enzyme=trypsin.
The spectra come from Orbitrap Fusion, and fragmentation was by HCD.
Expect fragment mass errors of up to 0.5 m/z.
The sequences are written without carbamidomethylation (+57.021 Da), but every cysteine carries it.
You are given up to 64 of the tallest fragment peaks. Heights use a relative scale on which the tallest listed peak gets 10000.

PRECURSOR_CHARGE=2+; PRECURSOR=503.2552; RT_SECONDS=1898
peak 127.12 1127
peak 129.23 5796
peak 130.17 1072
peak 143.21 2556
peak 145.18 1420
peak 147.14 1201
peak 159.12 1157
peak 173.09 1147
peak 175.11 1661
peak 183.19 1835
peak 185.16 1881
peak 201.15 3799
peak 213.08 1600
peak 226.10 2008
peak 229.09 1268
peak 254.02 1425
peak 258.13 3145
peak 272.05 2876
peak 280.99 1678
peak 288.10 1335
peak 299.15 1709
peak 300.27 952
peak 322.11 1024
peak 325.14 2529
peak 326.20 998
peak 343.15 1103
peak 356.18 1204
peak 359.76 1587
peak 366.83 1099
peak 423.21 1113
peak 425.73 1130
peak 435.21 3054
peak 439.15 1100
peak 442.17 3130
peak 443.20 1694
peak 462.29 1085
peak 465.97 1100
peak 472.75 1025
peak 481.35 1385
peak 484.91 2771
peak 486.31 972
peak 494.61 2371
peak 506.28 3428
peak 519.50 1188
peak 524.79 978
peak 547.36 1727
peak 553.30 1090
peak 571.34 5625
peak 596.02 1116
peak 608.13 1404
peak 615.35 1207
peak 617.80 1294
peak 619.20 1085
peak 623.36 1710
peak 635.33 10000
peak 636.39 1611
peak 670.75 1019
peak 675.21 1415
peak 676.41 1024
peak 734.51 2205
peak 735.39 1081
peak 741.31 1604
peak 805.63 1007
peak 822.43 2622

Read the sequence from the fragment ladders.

The precursor sits at m/z 503.2552 with charge 2+, so the neutral mass is 1004.496 Da.

y series (read from the C-terminus; start 19.018, water plus a proton):
y1 175.11: +156.09 = R
y2 322.11: +147.00 = maybe F, or M(+15.99)
y3 435.21: +113.10 = L/I
y4 506.28: +71.07 = A
y5 635.33: +129.05 = E
y6 734.51: +99.18 = V
From: last y ion; to: whole peptide (MH+); difference: 270.99 = possibly D + R

b ions in order from the N-terminus, measured from a proton (1.007):
b2 201.15: +200.14 = possibly A + E, or L/I + S, or T + V
b3 272.05: +70.90 = A
b(n) 571.34: +299.29 = possibly L/I + W
Gap between the last b ion and the whole peptide (MH+, less water): 416.15 = residues not identified by this step

These singly charged ions give only part of the sequence: [gap 200.14]AVEAL[gap 147.00]R. Leu and Ile weigh the same, so both are written L.

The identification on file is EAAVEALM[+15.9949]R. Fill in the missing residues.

Gap 200.14 -> EA (200.080)
Gap 147.00 -> M[+15.9949] (147.035)
Peptide mass: 1004.496 Da (calculated).

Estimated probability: 99%
Peak annotations: 173.09 is a2, 175.11 is y1, 201.15 is b2, 272.05 is b3, 322.11 is y2, 435.21 is y3, 506.28 is y4, 553.30 is b6-H2O, 571.34 is b6, 635.33 is y5, 636.39 is y5 isotope, 734.51 is y6, 735.39 is y6 isotope